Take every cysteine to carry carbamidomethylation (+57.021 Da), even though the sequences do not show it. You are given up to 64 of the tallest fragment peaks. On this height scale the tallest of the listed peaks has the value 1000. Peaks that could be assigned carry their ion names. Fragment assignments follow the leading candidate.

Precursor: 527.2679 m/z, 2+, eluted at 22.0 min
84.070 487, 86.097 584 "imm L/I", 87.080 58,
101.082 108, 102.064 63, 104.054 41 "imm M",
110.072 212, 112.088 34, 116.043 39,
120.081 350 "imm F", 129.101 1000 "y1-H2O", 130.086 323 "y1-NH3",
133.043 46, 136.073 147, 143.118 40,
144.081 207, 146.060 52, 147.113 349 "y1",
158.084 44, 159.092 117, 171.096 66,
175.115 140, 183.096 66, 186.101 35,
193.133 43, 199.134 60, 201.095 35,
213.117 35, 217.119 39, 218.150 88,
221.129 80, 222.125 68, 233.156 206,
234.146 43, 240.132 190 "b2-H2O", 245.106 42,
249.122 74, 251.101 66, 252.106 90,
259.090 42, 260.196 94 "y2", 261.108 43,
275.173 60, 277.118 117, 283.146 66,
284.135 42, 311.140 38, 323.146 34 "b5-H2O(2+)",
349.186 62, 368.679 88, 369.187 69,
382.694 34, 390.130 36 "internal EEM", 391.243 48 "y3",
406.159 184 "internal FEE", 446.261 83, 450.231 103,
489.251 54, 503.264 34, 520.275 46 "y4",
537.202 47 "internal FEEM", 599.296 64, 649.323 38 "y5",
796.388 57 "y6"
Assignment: EKFEEMIK
P(correct): 99%
Calculated monoisotopic mass: 1052.5212 Da | Matched intensity: 47% | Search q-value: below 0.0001 | Observed mass: 1052.521 Da | Order not fixed by the main ion series: E1-K2

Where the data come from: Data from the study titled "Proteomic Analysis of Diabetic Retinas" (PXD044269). The sample material stems from Mus musculus. Experimental condition: strain: C57BL/6J; material: retina; extract: global proteome (no glycan enrichment). The peptides come from proteins digested with trypsin. Acquisition instrument: LTQ Orbitrap Velos.